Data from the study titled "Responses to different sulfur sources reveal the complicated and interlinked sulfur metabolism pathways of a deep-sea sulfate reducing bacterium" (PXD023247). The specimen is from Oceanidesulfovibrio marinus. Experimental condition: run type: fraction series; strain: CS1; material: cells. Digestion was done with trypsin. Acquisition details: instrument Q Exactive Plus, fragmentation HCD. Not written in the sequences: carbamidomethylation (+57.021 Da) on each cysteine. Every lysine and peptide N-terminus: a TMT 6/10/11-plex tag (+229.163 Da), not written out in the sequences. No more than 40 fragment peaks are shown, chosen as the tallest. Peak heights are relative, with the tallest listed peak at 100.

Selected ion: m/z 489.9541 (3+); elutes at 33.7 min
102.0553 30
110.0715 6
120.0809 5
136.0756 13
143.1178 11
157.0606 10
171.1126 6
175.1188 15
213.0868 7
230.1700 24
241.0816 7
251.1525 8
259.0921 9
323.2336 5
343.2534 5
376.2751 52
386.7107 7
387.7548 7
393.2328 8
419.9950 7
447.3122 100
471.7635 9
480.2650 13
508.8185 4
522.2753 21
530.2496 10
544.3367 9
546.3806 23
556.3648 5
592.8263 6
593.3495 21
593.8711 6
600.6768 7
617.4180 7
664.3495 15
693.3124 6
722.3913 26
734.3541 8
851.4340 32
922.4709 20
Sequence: YSIEEAVAK
Assignment confidence: secure, 99%
Modified residues: only the fixed ones; Molecular formula: C61[13C]8H112N12[15N]2O20; Error: +1.2 ppm; Share of listed intensity explained: 68%; Cleavages seen: 8 of 8; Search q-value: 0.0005; Protein's organism: Oceanidesulfovibrio marinus; Order not shown by the fragments: none
Peak assignments: imm(E) (102.06), imm(Y) (136.08), int(AV-CO) (143.12), int(AV) (171.11), tag ion (230.17), int(EE-H2O) (241.08), int(EE) (259.09), y(1) (376.28), b(1) (393.23), y(2) (447.31), b(2) (480.27), y(3) (546.38), b(3) (593.35), y(4) (617.42), b(4) (722.39), b(5) (851.43), b(6) (922.47)